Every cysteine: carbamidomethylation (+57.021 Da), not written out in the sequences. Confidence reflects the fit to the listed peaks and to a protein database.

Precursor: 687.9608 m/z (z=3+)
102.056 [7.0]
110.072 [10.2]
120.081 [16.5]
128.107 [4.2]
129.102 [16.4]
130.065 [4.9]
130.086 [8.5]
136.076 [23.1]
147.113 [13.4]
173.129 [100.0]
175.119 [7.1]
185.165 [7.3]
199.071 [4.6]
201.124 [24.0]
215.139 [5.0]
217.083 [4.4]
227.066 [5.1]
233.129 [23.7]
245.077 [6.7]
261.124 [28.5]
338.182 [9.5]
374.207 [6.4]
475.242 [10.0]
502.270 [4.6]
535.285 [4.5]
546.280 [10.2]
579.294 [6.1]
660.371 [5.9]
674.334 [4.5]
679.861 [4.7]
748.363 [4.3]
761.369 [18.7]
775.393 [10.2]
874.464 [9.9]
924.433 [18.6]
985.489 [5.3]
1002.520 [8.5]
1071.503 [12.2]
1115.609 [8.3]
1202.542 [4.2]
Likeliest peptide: SLEDENGDMFYSQAHYR
Confidence in the match: 99%
Mods: none; Monoisotopic mass: 2060.8534 Da; Bonds covered: 10 of 16; Precursor neutral mass: 2060.861 Da
Marked peaks: y1 at 175.119, y2 at 338.182, y3 at 475.242, y4 at 546.280, y5 at 674.334, y6 at 761.369, y7 at 924.433, y8 at 1071.503, y9 at 1202.542, b2 at 201.124, a2 at 173.129, ED-CO internal at 217.083, ED-H2O internal at 227.066, ED internal at 245.077, immonium E at 102.056, immonium H at 110.072, immonium F at 120.081, immonium Y at 136.076

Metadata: The material is from Homo sapiens. Experimental condition: method: Q Exactive, LC-MS/MS. Fragmentation: HCD.